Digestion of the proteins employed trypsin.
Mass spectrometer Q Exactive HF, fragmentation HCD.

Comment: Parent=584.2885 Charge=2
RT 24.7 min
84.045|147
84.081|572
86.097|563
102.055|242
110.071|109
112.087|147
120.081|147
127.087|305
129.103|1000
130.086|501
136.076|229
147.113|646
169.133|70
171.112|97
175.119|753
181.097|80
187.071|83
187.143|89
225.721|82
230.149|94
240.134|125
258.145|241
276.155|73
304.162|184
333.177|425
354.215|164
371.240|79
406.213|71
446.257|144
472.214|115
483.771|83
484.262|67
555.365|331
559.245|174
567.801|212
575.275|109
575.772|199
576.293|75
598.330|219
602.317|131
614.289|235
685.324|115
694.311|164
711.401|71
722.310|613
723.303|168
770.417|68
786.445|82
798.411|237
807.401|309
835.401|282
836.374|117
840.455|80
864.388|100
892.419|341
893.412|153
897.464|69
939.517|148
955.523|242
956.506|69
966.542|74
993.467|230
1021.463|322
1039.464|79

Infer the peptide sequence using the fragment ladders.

A neutral mass of 1166.562 Da follows from the precursor at m/z 584.2885 with charge 2+.

From the C-terminus, the y series, with water plus one proton (19.018) as its origin:
y1 147.113: +128.095 = K
y2 276.155: +129.042 = E
y3 333.177: +57.022 = G
y4 446.257: +113.080 = L/I
MH+ minus the last y ion: 721.31 = residues not identified by this step

b ions in order from the N-terminus, measured from a proton (1.007):
b? 472.214: +471.207 = residues not identified by this step
b? 559.245: +87.031 = S
b? 722.310: +163.065 = Y
b? 835.401: +113.091 = L/I
b? 892.419: +57.018 = G
b? 1021.463: +129.044 = E
From: last b ion; to: whole peptide (MH+ - H2O); difference: 128.10 = K

The steps fix [gap 471.207]SYLGEK, where a mass stands for residues that they leave open. Mass does not tell L from I, so L stands for either.

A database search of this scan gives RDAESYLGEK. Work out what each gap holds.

- RDAE: calculated 471.208, observed 471.207
Peptide mass: 1166.557 Da (calculated).

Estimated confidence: confident, 99%
Annotated peaks:
84.045: immonium E-H2O
84.081: immonium K-NH3
86.097: immonium L/I
102.055: immonium E
112.087: immonium R-NH3
129.103: y1-H2O+
130.086: y1-NH3+
136.076: immonium Y
147.113: y1+
171.112: LG internal
187.071: DA internal
258.145: y2-H2O+
276.155: y2+
333.177: y3+
446.257: y4+
472.214: b4+
559.245: b5+
575.275: prec-H2O++
575.772: prec-NH3++
694.311: a6+
722.310: b6+
807.401: y7-H2O+
835.401: b7+
892.419: b8+
993.467: y9-H2O+
1021.463: b9+